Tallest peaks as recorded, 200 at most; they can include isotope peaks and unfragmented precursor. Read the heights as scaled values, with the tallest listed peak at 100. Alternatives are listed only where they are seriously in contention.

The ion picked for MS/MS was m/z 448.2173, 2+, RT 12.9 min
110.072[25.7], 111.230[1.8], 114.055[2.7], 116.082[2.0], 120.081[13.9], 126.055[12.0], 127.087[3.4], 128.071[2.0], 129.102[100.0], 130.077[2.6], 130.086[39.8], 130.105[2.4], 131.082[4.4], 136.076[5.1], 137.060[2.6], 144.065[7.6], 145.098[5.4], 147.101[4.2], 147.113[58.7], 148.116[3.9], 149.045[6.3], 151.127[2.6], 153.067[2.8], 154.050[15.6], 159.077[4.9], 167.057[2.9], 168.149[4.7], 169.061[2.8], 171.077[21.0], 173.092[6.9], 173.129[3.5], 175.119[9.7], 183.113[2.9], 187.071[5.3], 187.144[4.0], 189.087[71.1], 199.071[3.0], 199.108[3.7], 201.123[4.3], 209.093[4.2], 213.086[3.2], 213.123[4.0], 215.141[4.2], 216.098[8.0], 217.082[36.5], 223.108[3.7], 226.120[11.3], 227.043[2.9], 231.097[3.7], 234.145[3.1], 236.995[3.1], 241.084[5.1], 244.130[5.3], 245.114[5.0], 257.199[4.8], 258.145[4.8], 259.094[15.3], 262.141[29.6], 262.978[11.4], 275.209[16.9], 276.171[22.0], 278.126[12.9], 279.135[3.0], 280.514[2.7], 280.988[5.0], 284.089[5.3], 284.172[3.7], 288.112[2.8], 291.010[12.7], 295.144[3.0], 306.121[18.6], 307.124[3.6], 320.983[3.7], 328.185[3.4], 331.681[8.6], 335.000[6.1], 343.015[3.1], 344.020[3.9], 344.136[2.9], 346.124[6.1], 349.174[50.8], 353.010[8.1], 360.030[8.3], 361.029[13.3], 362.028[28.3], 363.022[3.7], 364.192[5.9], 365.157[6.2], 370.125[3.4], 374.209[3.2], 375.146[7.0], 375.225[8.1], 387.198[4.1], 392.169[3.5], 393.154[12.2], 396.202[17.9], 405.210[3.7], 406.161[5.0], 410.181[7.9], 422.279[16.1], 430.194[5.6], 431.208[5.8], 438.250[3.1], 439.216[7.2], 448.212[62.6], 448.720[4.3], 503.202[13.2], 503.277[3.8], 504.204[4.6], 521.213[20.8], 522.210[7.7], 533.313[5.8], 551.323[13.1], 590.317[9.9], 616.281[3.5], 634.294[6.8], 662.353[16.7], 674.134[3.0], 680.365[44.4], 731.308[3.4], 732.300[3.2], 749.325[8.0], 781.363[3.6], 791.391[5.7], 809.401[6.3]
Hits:
- [Gln->pyro-Glu]-QGHSQLDK	99%
Mods: cyclisation to pyroglutamate on the N-terminus
Formula: C37H58N12O14
Precursor mass error: +0.6 ppm
Backbone bonds with an ion: 6 of 7
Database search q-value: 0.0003
Species: Drosophila melanogaster
Precursor neutral mass: 894.420 Da
Matched peaks: y1-H2O at 129.102, y1 at 147.113, y1-NH3 at 130.086, y2 at 262.141, imm. H at 110.072, b5 at 521.213, b3 at 306.121, b5-H2O at 503.202, a3 at 278.126, b4 at 393.154, y5 at 590.317, y3 at 375.225, b7 at 749.325, int(GHSQ) at 410.181, precursor-H2O^2+ at 439.216, b4-H2O at 375.146, b6 at 634.294, a4 at 365.157, y6^2+ at 364.192, y2-H2O at 244.130, y2-NH3 at 245.114, b5-H2O M+1 at 504.204, y1 M+1 at 148.116, b3 M+1 at 307.124, b6-H2O at 616.281, b7-H2O at 731.308, b7-NH3 at 732.300, b3-H2O at 288.112, b2 at 169.061, y1-H2O M+1 at 130.105

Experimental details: The biological material was derived from Drosophila melanogaster. The study asks how the ER protein Gore-tex/Osiris23 (Gox) drives nanopore formation in Drosophila olfactory hair cuticle through ER-phagy and endocytosis. Affinity purification mass spectrometry of tagged Gox expressed in S2 cells was used to find interacting proteins, and a PTM analysis mapped Gox ubiquitination sites. Sample conditions: strain: Schneider 2 (S2) cells; material: cultured cells; medium: Sf-900II serum-free medium. The proteins had been digested by trypsin.